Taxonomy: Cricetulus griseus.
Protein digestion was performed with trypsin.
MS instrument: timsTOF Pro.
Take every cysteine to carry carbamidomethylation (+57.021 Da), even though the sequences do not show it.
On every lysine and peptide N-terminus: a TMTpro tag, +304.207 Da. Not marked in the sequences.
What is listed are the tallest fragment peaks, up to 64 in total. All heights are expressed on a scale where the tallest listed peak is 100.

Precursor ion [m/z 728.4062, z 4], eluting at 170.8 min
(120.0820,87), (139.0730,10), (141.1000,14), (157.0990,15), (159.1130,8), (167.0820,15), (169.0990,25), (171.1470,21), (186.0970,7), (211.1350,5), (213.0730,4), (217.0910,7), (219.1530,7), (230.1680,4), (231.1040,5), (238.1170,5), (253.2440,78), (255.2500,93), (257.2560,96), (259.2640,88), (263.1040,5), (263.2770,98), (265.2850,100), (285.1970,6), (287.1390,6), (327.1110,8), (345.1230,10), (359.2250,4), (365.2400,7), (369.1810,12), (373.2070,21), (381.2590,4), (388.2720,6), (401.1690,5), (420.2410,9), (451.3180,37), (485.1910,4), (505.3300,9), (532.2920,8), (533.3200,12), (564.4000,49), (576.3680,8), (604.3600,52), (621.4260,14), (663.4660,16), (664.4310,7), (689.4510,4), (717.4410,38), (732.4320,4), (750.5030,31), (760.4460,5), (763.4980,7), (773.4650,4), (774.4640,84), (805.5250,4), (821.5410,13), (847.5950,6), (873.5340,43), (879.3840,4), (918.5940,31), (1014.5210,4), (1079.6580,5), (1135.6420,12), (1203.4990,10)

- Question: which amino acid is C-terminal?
  K, lysine.

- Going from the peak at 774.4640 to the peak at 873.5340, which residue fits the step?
  With a residue mass of 99.0684, valine (V) matches the gap of 99.0700.

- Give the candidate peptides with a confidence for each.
  DIALGVFDVVVTDPSCPASVLK
Conf.: confident

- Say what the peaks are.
  120.0820 imm. F; 327.1110 internal PSC-H2O; 345.1230 internal PSC; 420.2410 b1+; 451.3180 y1+; 505.3300 a2+; 533.3200 b2+; 564.4000 y2+; 576.3680 a3+; 604.3600 b3+; 663.4660 y3+; 689.4510 a4+; 717.4410 b4+; 750.5030 y4+; 774.4640 b5+; 821.5410 y5+; 873.5340 b6+; 918.5940 y6+; 1135.6420 b8+

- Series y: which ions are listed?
  y1, y2, y3, y4, y5 and y6.

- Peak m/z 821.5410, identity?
  The m/z 821.5410 peak is y5+, meaning the last 5 residues (ASVLK), charge 1+.